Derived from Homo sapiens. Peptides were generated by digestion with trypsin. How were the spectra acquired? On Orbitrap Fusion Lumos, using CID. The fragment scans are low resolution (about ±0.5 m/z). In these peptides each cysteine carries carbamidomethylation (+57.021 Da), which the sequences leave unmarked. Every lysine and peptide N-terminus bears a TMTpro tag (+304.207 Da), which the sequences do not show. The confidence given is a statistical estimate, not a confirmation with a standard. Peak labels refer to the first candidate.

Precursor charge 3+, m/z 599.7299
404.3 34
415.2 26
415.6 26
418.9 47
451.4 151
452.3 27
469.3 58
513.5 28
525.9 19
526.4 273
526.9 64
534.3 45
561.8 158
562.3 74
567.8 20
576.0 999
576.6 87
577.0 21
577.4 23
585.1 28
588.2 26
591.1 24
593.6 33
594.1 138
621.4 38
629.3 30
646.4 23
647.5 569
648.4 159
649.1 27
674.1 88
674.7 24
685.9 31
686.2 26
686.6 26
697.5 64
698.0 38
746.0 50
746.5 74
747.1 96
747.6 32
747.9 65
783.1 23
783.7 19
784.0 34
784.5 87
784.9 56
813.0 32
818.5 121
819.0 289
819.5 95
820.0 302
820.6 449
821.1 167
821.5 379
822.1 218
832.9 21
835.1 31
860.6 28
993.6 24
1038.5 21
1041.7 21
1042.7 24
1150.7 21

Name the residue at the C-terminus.
Lysine, K.

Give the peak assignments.
451.4 is y1 +K, 647.5 is y3 +PV, 746.5 is y4 +V, 860.6 is y5 +N, 697.5 is y7(2+) +KT, 404.3 is b1 +V, 526.4 is b4(2+) +KTN, 1150.7 is b5 +V, 576.0 is b5(2+), 674.1 is b7(2+) +PV, 818.5 is b2-18, 594.1 is precursor-18(3+), 452.3 is y1 13C, 648.4 is y3 13C

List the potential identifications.
#1 VKTNVPVK [very high, 99%]

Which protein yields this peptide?
RNA-binding protein Raly (RALY, Q9UKM9), residues 158 to 165.

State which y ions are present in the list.
y1, y3, y4, y5 and y7.

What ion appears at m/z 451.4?
The peak at m/z 451.4 belongs to y1, i.e. the last residue (K), charge 1+.

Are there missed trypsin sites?
1 skipped, after K2.